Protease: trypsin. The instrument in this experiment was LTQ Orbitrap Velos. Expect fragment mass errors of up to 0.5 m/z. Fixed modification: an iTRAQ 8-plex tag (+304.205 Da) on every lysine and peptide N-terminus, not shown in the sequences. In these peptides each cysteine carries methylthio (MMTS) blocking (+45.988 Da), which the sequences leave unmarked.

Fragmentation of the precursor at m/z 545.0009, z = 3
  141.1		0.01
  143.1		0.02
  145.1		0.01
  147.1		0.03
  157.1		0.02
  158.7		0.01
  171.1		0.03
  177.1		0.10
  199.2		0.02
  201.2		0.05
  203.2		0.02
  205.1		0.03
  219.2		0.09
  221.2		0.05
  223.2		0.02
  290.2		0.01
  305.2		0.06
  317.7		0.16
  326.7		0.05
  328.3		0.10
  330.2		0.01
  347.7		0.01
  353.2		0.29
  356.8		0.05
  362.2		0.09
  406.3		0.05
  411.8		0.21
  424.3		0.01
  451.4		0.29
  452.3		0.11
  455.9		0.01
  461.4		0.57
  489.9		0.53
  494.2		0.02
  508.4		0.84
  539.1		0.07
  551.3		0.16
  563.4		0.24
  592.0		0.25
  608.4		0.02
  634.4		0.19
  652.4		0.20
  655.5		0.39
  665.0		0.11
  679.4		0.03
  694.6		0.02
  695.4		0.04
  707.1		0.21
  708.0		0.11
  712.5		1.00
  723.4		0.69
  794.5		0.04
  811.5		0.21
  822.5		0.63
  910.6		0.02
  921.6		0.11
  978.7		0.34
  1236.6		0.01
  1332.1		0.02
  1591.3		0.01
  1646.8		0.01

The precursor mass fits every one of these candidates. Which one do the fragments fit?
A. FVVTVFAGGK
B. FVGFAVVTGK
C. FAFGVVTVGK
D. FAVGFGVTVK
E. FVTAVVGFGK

E
Matches among the b and y ions: 4 for A, 7 for B, 4 for C, 4 for D and 16 for E.

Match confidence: very high
Fragment ions:
326.7 b3²⁺
328.3 y3²⁺
356.8 y4²⁺
362.2 b4²⁺
406.3 y5²⁺
411.8 b5²⁺
451.4 y1
461.4 b6²⁺
489.9 b7²⁺
508.4 y2
539.1 precursor-H2O³⁺
551.3 b2
563.4 b8²⁺
634.4 b3-H2O
652.4 b3
655.5 y3
712.5 y4
723.4 b4
811.5 y5
822.5 b5
910.6 y6
921.6 b6
978.7 b7